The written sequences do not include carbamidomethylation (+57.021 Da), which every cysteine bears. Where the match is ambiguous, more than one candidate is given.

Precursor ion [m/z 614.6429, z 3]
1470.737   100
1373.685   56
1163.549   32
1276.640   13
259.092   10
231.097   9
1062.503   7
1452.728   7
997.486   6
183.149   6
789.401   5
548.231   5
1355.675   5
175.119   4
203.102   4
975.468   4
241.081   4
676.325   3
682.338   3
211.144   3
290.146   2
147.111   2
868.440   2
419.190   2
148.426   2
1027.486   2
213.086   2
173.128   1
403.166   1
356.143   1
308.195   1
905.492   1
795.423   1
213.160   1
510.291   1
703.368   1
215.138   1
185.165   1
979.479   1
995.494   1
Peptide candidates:
1. EELPPITSGELKEEDR, 99%
Modified residues: none; Error: +0.8 ppm; Explained intensity: 89%; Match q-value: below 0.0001; Protein match: Radial spoke head protein 9 homolog (g.28612, A0A1B6FI50); Protein positions: 220-235; Measured neutral mass: 1840.907 Da; Stretches of unproven order: G9-E10
Fragment assignments:
- 1470.737: y13
- 1373.685: y12
- 1163.549: y10
- 1276.640: y11
- 259.092: b2
- 231.097: a2
- 1062.503: y9
- 1452.728: y13-H2O
- 183.149: internal LP-CO
- 789.401: y6
- 548.231: y4
- 1355.675: y12-H2O
- 175.119: y1
- 975.468: y8
- 241.081: b2-H2O
- 676.325: y5
- 211.144: internal LP
- 290.146: y2
- 419.190: y3
- 308.195: internal LPP
- 703.368: b13-H2O^2
- 215.138: internal IT

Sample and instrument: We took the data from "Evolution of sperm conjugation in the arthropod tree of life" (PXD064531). Sample conditions: organism: Cuerna striata; material: spermatostyles (pooled from several males); extract: SDS-PAGE gel slice, in-gel tryptic digest; fraction: gel slice 2. Digested with trypsin. Instrument for these spectra: Orbitrap Fusion Lumos.